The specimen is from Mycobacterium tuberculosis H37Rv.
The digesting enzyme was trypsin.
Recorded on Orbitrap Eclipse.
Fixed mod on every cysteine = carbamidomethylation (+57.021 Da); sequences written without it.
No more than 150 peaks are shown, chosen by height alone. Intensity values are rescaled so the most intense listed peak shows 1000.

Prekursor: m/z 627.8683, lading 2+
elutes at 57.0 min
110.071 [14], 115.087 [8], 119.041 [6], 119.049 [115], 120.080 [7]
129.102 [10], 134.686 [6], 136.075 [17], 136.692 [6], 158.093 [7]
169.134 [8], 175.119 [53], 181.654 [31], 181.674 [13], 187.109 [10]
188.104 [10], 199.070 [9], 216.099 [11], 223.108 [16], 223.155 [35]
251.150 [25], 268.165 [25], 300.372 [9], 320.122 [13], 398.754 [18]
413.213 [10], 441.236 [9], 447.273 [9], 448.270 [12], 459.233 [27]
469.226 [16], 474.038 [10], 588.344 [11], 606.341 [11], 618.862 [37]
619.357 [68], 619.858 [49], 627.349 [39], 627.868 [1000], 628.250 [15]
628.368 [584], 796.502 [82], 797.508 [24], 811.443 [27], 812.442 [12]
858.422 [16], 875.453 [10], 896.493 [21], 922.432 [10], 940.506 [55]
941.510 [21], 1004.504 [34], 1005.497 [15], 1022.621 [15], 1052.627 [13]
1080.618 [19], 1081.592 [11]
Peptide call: NTSRPGLIGIAR
Probability correct: 0.90
Runners-up: -
Modifications: none | Matched intensity: 74% | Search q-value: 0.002 | From protein: SteA-like C-terminal domain-containing protein (Rv1697, O33198) | Position in protein: 10-21
Peak labels:
y1-17	158.093
y1	175.119
a2	188.104
b2-17	199.070
b2	216.099
int PGL	268.165
y8^2	398.754
b4	459.233
parent-18^2	618.862
parent-17^2	619.357
parent-17^2+i	619.858
parent^2	627.868
parent^2+i	628.368
y8	796.502
y8+i	797.508
b9	896.493
y10-17	1022.621
b11	1080.618